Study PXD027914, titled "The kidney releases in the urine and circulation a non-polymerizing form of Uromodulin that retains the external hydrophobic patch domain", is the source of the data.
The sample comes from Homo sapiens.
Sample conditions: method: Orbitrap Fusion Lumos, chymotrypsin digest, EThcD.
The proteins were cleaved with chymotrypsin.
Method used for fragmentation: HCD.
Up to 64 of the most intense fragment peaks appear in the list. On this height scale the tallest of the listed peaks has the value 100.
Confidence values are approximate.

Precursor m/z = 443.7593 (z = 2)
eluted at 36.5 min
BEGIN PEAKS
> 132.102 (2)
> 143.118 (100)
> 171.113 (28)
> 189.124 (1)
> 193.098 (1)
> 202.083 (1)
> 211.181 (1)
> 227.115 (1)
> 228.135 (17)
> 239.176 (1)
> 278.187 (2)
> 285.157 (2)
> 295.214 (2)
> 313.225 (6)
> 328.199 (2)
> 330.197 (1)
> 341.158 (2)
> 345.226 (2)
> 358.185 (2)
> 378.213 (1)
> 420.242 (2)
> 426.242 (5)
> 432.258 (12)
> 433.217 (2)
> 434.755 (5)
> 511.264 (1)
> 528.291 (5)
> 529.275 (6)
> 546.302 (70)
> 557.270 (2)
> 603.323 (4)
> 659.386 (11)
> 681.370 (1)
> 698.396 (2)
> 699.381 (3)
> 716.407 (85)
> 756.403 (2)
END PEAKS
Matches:
* GLGINSRGL [99%]
Chemical formula: C37H67N13O12 | Calculated monoisotopic mass: 885.5032 Da | Cleavages seen: 7 of 8 | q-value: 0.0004 | Measured neutral mass: 885.504 Da | Specificity: one end was not made by the enzyme
Fragment annotation: 132.102: y1+ | 189.124: y2+ | 345.226: y3+ | 432.258: y4+ | 546.302: y5+ | 659.386: y6+ | 330.197: y6++ | 716.407: y7+ | 171.113: b2+ | 228.135: b3+ | 698.396: b7+ | 378.213: b8++ | 328.199: y3-NH3+ | 528.291: y5-H2O+ | 529.275: y5-NH3+ | 699.381: y7-NH3+ | 681.370: b7-NH3+ | 143.118: a2+ | 434.755: prec-H2O++ | 202.083: int(NS) | 285.157: int(GIN) | 358.185: int(NSR)